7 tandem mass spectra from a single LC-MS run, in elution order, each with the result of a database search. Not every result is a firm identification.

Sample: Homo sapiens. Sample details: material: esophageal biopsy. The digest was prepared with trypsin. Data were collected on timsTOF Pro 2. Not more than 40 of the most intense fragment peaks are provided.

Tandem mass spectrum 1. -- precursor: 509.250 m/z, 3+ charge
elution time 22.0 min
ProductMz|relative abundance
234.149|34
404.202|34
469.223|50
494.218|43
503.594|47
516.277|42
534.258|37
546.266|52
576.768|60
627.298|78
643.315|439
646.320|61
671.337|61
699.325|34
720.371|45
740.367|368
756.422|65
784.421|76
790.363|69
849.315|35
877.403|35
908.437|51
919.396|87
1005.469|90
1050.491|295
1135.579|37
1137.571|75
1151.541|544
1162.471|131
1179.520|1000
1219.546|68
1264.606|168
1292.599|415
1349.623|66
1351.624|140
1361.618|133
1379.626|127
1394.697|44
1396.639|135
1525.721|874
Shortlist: no confident match
Measured neutral mass: 1524.728 Da

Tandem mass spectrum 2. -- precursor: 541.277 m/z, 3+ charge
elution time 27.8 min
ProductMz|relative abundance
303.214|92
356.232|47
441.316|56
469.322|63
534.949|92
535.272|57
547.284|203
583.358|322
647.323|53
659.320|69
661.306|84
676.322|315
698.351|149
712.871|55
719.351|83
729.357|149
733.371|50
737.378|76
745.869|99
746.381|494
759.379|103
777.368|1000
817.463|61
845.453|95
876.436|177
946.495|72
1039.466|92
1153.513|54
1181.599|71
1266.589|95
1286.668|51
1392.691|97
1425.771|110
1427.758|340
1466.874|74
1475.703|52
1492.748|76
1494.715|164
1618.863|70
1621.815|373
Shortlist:
- KGVAINM[Dioxidation]VTEEDKR - very likely, 90%
Modifications: dioxidation on M7
Theoretical neutral mass: 1620.8141 Da
Intensity explained: 65%
Measured neutral mass: 1620.809 Da
Marked peaks: y_6 777.368; b_7 746.381; precursor 1621.815; b_6 583.358; y_5 676.322; y_4 547.284; y_7 876.436; b_7-NH3 729.357; y_10 1266.589; b_8 845.453; y_2 303.214; y_8 1039.466; b_9 946.495; b_5 469.322; precursor-H2O+++ 535.272; a_5 441.316; y_9 1153.513; y_13-H2O 1475.703; b_4 356.232

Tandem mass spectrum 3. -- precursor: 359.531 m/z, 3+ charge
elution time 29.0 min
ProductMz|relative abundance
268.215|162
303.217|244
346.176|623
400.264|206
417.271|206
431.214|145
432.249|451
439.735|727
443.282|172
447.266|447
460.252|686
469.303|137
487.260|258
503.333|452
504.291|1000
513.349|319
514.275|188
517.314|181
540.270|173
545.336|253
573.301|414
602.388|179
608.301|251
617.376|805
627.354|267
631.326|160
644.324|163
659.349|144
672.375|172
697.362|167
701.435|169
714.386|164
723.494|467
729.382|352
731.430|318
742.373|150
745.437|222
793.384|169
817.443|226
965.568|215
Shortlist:
- S[Dehydrated]LYNLGGSKR - very likely, 85%
Modifications: dehydration on S1
Theoretical neutral mass: 1075.5774 Da
Intensity explained: 35%
Measured neutral mass: 1075.571 Da
Marked peaks: y_5 504.291; y_6 617.376; b_3 346.176; y_4 447.266; b_5 573.301; y_7 731.430; y_5-NH3 487.260; y_2 303.217; y_7-NH3 714.386

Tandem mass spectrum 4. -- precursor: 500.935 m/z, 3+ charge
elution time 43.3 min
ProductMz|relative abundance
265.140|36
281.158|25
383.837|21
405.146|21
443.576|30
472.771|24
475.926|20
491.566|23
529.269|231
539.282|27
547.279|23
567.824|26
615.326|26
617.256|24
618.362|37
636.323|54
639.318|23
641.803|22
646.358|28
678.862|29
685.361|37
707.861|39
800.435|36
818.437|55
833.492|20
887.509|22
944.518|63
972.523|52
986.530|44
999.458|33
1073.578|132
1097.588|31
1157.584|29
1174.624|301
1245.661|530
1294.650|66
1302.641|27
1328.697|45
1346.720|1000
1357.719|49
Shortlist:
- GPTATAR[Methyl]FGVPAEGR - long shot, 35%
Measured neutral mass: 1499.783 Da
Marked peaks: y_13 1346.720; y_12 1245.661; y_11 1174.624; y_5 529.269; y_10 1073.578; b_10 972.523; y_13-H2O 1328.697; y_7 685.361; y_5++ 265.140; y_11-NH3 1157.584

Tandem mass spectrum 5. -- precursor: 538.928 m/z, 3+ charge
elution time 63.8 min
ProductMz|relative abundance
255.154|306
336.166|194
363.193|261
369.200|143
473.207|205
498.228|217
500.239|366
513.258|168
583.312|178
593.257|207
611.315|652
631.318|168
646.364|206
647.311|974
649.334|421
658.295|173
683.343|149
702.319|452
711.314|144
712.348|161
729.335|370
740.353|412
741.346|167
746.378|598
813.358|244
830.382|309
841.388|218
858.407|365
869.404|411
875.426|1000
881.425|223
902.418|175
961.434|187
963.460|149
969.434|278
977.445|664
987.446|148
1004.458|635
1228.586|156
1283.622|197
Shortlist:
- GAT[Dehydrated]ASQLEEVFHSEK - toss-up, 50%
- GATAS[Dehydrated]QLEEVFHSEK - long shot, 35%
Localization is not certain.
Measured neutral mass: 1613.762 Da
Marked peaks, assuming the first: y_7 875.426; y_5 647.311; b_7 611.315; y_8 1004.458; y_6 746.378; b_8 740.353; b_9 869.404; y_4 500.239; y_7-NH3 858.407; y_3 363.193; b_6 498.228; y_10-NH3 1228.586; y_8-NH3 987.446

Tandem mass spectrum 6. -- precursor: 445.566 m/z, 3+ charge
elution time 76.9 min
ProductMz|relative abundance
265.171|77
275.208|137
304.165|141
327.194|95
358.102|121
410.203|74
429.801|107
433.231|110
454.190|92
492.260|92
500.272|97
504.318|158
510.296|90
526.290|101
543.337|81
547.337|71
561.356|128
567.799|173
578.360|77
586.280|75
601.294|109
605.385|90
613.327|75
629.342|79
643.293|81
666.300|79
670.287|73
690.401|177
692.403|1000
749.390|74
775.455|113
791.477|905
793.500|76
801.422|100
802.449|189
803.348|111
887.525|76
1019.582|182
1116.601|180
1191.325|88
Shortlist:
- EADDIVNW[Trp->Kynurenin]LKK - very likely, 90%
Modifications: oxidation to kynurenine on W8
Theoretical neutral mass: 1333.6878 Da
Intensity explained: 49%
Measured neutral mass: 1333.676 Da
Marked peaks: y_5 692.403; y_6 791.477; y_8 1019.582; y_9-H2O 1116.601; int(W[Trp->Kynurenin]L) 304.165; y_2 275.208; y_8++ 510.296; b_6 643.293; y_4 578.360; y_7-NH3 887.525; b_10-NH3++ 586.280

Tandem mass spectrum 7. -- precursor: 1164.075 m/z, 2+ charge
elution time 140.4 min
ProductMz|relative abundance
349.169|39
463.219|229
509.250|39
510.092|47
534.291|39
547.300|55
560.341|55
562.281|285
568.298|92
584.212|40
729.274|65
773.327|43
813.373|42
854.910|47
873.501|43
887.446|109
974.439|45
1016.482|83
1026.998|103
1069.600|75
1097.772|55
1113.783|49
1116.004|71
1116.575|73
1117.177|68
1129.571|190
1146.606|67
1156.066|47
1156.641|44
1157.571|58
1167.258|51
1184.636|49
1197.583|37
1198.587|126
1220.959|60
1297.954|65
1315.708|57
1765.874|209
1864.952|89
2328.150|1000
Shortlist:
- SEFVVPDLELPSW[Trp->Kynurenin]LTTGNYR - long shot, 35%
Measured neutral mass: 2326.135 Da
Marked peaks: b_5 562.281; b_4 463.219; y_15 1765.874; b_10 1129.571; y_10 1198.587; b_8 887.446; int(PDLEL) 568.298; y_16 1864.952; b_9 1016.482; a_5 534.291; y_4 509.250